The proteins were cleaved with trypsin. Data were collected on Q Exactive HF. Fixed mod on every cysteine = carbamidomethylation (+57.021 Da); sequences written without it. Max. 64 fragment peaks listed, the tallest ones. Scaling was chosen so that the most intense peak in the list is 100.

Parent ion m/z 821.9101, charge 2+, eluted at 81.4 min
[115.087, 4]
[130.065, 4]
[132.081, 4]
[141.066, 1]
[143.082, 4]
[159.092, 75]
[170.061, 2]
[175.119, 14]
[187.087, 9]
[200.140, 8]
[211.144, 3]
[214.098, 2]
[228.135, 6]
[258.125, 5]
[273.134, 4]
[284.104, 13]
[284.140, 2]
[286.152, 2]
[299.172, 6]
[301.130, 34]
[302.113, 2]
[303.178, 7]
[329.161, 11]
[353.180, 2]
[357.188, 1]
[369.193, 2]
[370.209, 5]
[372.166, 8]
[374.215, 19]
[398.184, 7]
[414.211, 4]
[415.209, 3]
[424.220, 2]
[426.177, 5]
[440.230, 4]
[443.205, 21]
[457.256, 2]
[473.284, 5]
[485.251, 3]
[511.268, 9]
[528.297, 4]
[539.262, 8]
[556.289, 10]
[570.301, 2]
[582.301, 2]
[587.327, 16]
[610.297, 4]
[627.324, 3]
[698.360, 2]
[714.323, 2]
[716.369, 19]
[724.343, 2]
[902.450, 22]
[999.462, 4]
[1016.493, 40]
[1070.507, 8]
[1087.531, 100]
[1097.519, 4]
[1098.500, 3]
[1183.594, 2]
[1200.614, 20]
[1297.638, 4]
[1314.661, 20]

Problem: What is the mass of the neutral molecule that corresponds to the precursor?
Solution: Evaluating 2 × (m/z − 1.00728) gives 1641.806 Da.

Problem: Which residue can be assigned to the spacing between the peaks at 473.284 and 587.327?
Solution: A difference of 114.043 is observed; it matches asparagine (N), residue mass 114.043.

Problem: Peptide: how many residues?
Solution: 14 residues.

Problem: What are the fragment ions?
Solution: 175.119 -> y1, 303.178 -> y2, 374.215 -> y3, 473.284 -> y4, 587.327 -> y5, 716.369 -> y6, 902.450 -> y7, 1016.493 -> y8, 1087.531 -> y9, 1200.614 -> y10, 1314.661 -> y11, 143.082 -> b2, 329.161 -> b3, 443.205 -> b4, 556.289 -> b5, 627.324 -> b6, 286.152 -> y2-NH3, 357.188 -> y3-NH3, 570.301 -> y5-NH3, 698.360 -> y6-H2O, 999.462 -> y8-NH3, 1070.507 -> y9-NH3, 1183.594 -> y10-NH3, 1297.638 -> y11-NH3, 426.177 -> b4-NH3, 539.262 -> b5-NH3, 610.297 -> b6-NH3, 724.343 -> b7-NH3, 115.087 -> a2, 415.209 -> a4, 528.297 -> a5, 200.140 -> int(NI-CO), 228.135 -> int(NI), 258.125 -> int(AW), 273.134 -> int(WN-CO), 299.172 -> int(NIA), 301.130 -> int(WN), 372.166 -> int(AWN), 414.211 -> int(WNI), 485.251 -> int(AWNI), 159.092 -> imm(W)

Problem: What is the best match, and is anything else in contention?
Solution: AAWNIANWENVAQR
Confidence: 0.99
Close rivals: none in contention

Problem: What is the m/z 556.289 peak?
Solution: m/z 556.289 is due to b5, that is, the first 5 residues (AAWNI), charge 1+.

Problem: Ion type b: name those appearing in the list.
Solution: b2, b3, b4, b5 and b6.

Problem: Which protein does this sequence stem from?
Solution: Superoxide dismutase (NMQ05_07460, A0ACD4B9N3, Microbacterium maritypicum), residues 180 to 193.